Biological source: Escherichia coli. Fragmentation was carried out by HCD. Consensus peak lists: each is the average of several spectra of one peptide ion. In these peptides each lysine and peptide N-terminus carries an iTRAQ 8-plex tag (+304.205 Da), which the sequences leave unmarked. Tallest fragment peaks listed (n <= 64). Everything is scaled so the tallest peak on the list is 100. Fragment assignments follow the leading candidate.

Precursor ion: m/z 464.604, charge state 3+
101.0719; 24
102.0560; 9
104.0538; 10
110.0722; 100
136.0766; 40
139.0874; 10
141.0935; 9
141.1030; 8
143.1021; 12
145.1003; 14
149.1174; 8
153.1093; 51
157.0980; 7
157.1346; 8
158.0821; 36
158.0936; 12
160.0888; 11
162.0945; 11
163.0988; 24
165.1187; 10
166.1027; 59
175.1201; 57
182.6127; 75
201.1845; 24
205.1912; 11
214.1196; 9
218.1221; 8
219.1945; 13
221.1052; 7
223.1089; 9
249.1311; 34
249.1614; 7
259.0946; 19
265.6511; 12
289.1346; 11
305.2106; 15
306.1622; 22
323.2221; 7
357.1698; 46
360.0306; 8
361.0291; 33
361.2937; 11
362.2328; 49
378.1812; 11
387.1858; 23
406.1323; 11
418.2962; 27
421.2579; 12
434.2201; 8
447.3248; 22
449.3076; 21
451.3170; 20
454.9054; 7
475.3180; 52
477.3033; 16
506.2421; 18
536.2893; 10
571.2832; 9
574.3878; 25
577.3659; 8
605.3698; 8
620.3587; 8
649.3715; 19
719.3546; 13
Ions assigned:
y(1)	175.1201
b(2)	475.3180
b(1)	362.2328
b(3)	574.3878
a(2)	447.3248
y(2)	306.1622
y(4)	506.2421
whole tag	305.2106
y(6)	719.3546
y(1)-NH3	158.0936
y(2)-NH3	289.1346
immonium M	104.0538
immonium E	102.0560
Proposed peptide: GIVVNVAEMR (confidence 99%)
Elemental formula: C53[13C]7H106N17[15N]O17S
Monoisotopic mass: 1390.7909 Da
Protein's organism: Escherichia coli